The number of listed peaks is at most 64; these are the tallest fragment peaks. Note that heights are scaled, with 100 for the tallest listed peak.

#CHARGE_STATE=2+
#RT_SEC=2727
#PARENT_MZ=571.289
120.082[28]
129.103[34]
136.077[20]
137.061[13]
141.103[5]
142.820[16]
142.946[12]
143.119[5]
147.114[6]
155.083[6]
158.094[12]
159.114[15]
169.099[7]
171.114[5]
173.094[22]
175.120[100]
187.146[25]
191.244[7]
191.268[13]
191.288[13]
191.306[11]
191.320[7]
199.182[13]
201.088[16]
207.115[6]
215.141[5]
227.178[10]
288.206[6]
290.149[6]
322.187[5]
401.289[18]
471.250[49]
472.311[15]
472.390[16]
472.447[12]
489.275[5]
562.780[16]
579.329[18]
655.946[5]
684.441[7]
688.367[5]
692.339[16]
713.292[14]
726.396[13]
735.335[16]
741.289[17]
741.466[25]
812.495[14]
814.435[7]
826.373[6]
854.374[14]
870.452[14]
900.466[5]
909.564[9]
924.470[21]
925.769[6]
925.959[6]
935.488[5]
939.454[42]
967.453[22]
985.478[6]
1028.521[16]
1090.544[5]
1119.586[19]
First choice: AENFQELLR with a sodium ion in place of a proton (+21.982 Da); the site is not settled
Reliability: 0.90
Protein's organism: Homo sapiens
Measured neutral mass: 1140.563 Da
Labelled peaks: 120.082 (F immonium); 158.094 (y1-NH3); 173.094 (a2); 175.120 (y1); 201.088 (b2); 288.206 (y2); 401.289 (y3); 471.250 (y7^2); 562.780 (precursor-NH3^2); 713.292 (a6); 741.289 (b6); 826.373 (a7); 854.374 (b7); 924.470 (y7-NH3); 967.453 (b8)

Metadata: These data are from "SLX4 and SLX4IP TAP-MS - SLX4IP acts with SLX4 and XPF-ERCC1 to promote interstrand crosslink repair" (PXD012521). Sample species: Homo sapiens. Experimental condition: strain: HEK293T; material: cells; treatment: mitomycin C; dose: 100 ng/ml; time: 24 h; extract: tandem affinity purification (streptavidin and S-protein beads). Digestion of the proteins employed trypsin. Mass spectrometer: Q Exactive. Fragmentation method: HCD.